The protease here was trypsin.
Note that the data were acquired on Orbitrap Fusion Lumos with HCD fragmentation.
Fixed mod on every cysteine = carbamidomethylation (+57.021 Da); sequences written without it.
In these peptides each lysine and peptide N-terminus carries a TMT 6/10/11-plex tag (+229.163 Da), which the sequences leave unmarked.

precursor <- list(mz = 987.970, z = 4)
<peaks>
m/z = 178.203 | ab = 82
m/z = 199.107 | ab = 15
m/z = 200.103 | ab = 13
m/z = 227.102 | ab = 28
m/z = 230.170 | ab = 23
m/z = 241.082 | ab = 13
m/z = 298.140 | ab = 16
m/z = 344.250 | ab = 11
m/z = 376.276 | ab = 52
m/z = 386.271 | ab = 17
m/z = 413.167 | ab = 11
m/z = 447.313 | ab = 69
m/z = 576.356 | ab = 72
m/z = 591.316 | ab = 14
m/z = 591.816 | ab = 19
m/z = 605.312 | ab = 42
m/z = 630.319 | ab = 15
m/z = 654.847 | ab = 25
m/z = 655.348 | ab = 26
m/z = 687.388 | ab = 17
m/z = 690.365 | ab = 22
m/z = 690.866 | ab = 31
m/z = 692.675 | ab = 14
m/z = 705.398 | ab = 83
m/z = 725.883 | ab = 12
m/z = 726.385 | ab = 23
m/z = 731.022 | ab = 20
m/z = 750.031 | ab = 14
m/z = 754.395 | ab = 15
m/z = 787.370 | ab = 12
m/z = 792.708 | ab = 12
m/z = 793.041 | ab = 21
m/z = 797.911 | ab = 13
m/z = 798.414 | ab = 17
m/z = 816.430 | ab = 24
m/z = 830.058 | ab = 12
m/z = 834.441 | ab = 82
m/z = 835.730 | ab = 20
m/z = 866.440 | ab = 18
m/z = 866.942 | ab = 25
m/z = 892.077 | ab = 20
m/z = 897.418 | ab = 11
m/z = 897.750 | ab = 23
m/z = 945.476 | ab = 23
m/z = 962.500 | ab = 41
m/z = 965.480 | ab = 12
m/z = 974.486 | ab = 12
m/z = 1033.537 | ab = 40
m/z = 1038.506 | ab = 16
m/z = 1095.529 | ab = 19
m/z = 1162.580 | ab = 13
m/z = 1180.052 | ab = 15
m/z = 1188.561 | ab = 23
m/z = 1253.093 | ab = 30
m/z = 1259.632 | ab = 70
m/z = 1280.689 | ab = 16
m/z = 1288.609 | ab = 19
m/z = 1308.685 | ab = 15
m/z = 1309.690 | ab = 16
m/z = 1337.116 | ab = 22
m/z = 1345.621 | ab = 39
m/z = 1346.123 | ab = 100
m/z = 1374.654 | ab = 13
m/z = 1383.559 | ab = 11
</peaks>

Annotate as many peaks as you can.
376.276 -> y1 +K, 447.313 -> y2 +A, 576.356 -> y3 +E, 705.398 -> y4 +E, 834.441 -> y5 +E, 962.500 -> y6 +Q, 1033.537 -> y7 +A, 1162.580 -> y8 +E, 1259.632 -> y9 +P, 630.319 -> y9^2, 1374.654 -> y10 +D, 386.271 -> b1 +R, 605.312 -> b9^2, 1308.685 -> b10 +V, 654.847 -> b10^2, 690.365 -> b11^2 +A, 725.883 -> b12^2 +A, 754.395 -> b13^2 +G, 797.911 -> b14^2 +S, 866.440 -> b15^2 +H, 1038.506 -> b18^2 +SQE, 692.675 -> b18^3, 1095.529 -> b19^2 +N, 1188.561 -> b21^2 +GE, 792.708 -> b21^3, 1345.621 -> b24^2 +QAD, 897.418 -> b24^3, 687.388 -> y4-18, 816.430 -> y5-18, 945.476 -> y6-17, 965.480 -> b17-17^2, 1180.052 -> b21-17^2, 1337.116 -> b24-17^2, 1280.689 -> a10, 199.107 -> internal PE-28, 200.103 -> internal QA, 227.102 -> internal PE, 298.140 -> internal PEA, 413.167 -> internal ADPE, 230.170 -> whole tag, 655.348 -> b10^2+i, 690.866 -> b11^2+i, 793.041 -> b21^3+i, 798.414 -> b14^2+i, 866.942 -> b15^2+i, 897.750 -> b24^3+i, 1309.690 -> b10+i, 1346.123 -> b24^2+i

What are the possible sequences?
- RPSGPENNQVAAGSHSQENGEQADPEAQEEEAK [0.99]